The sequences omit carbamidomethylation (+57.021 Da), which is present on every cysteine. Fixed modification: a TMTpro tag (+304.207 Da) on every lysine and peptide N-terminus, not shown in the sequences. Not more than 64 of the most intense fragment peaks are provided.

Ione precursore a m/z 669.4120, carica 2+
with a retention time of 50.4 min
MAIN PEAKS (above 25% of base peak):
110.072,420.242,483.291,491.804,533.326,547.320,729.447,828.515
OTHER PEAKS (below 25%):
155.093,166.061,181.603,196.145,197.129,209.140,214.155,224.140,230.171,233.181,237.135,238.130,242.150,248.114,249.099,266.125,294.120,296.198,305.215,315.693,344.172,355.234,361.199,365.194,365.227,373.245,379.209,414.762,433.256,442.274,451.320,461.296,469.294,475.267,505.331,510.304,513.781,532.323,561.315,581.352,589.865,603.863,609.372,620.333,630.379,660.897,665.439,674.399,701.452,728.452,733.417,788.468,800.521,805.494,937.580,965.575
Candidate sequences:
#1 DIPVVHQLL | very high, 99%
PTMs: only the fixed ones | Chemical formula: C56[13C]7H105N13[15N]2O16 | Share of listed intensity explained: 83% | Bond coverage: 8 of 8 | Taxon: Mus musculus
Peak identities: b5 828.52, b4 729.45, b2 533.33, Imm-H 110.07, b6++ 483.29, b7++ 547.32, b1 420.24, int HQ 266.13, a4 701.45, a5 800.52, b3 630.38, y4 510.30, y3-H2O 355.23, int VHQ 365.19, b6 965.58, int VH 237.14, a2 505.33, int PV 197.13, int QL-CO 214.16, precursor-NH3++ 660.90, int HQL 379.21, int PVVHQ 561.32, b8++ 603.86, int QL 242.15, int PVVHQL 674.40, y7 805.49, a6 937.58, intact tag 305.22, y3 373.25, int VH-CO 209.14, int PVVH 433.26, y7-NH3 788.47, y5 609.37, int HQ-CO 238.13, int PVV 296.20

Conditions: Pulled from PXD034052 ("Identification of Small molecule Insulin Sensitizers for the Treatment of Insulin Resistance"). The material is from Mus musculus. Sample details: multiplex: pooled TMTpro-16plex channels of mixed experimental conditions. Digestion enzyme: trypsin. Precursors were fragmented using HCD; instrument: Orbitrap Eclipse.